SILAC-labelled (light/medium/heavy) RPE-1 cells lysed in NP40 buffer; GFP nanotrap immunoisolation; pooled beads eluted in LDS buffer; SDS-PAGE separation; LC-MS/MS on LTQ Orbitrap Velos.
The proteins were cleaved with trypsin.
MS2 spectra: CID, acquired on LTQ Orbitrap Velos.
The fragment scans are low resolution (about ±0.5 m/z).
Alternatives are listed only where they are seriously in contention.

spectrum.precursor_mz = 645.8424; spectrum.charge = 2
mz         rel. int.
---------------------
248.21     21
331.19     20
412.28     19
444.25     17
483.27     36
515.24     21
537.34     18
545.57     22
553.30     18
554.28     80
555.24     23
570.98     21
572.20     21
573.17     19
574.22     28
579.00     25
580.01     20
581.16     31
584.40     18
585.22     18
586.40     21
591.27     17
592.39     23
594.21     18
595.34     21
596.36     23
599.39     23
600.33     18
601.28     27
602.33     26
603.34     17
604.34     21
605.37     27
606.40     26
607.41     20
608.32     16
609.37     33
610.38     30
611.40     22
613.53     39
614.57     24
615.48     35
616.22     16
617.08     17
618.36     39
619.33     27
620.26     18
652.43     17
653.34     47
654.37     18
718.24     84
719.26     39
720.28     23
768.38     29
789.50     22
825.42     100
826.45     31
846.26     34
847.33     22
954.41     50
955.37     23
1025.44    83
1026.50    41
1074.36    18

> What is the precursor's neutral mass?
A neutral mass of 1289.670 Da follows from (m/z − 1.00728) × 2.

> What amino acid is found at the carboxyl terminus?
Arginine, i.e. R.

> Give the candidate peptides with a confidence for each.
EK[Label:13C(6)15N(2)]AEGDVAALNR[Label:13C(6)15N(4)]
Match confidence: 99%

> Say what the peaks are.
412.28 -> y3; 483.27 -> y4; 554.28 -> y5; 653.34 -> y6; 768.38 -> y7; 825.42 -> y8; 954.41 -> y9; 1025.44 -> y10; 581.16 -> y11^2+; 555.24 -> y5 13C; 654.37 -> y6 13C; 826.45 -> y8 13C; 955.37 -> y9 13C; 1026.50 -> y10 13C

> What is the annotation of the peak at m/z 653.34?
Peak at m/z 653.34, assigned y6: the last 6 residues (VAALNR), charge 1+.